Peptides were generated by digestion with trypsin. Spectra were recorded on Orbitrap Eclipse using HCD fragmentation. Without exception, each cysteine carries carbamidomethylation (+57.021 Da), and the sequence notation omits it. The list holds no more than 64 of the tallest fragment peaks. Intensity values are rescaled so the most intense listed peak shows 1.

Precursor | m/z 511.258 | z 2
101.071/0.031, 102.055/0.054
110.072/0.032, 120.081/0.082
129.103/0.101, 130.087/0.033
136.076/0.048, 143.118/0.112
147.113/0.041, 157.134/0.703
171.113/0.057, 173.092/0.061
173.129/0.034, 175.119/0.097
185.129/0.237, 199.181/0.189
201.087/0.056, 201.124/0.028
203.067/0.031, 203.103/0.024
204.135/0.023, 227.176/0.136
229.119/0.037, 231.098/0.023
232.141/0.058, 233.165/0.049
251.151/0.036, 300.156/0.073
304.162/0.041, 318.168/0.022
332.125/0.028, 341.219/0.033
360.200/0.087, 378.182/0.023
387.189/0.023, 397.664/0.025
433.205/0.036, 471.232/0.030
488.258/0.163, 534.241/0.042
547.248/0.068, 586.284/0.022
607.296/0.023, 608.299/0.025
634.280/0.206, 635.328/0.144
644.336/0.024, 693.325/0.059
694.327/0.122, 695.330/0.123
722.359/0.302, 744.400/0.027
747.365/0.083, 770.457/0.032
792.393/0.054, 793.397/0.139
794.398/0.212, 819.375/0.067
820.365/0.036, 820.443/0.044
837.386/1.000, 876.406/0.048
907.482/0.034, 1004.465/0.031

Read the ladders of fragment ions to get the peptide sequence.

The precursor has m/z 511.258 and charge 2+, which gives a neutral mass of 1020.501 Da.

y series | from C-terminus | start H2O + H+ (19.018):
y1 175.119: +156.101 = R
y2 232.141: +57.022 = G
y3 360.200: +128.059 = Q
y4 488.258: +128.058 = Q
y5 635.328: +147.070 = F
y6 722.359: +87.031 = S
y7 837.386: +115.027 = D
Subtract the last y ion from the whole peptide (MH+): 184.12 = possibly A + L/I (order not shown)

The b ions, taken from the N-terminus, build up from a proton (1.007):
b2 185.129: +184.122 = possibly A + L/I (order not shown)
b3 300.156: +115.027 = D
b4 387.189: +87.033 = S

Sequence with mass gaps: [184.122 Da]DSFQQGR.

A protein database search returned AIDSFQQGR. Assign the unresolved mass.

Gap 184.122 -> AI (184.121)
Its calculated mass is 1020.499 Da, and the precursor gives 1020.501.

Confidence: 99%
Identified fragments: 837.386 [y7]; 157.134 [a2]; 722.359 [y6]; 185.129 [b2]; 488.258 [y4]; 635.328 [y5]; 175.119 [y1]; 360.200 [y3]; 120.081 [imm F]; 300.156 [b3]; 819.375 [y7-18]; 232.141 [y2]; 229.119 [internal ID]; 820.365 [y7-17]; 203.067 [internal DS]; 101.071 [imm Q]; 471.232 [y4-17]; 201.124 [internal ID-28]; 387.189 [b4]; 318.168 [y5(2+)]
Apparently also in the isolation window: AVTEQGAELSNEER, charge 3, m/z 511.58; its peaks: 171.113 [b2]; 304.162 [y2]; 433.205 [y3]; 547.248 [y4]; 586.284 [b6]; 634.280 [y5]; 747.365 [y6]; 876.406 [y7]; 1004.465 [y9]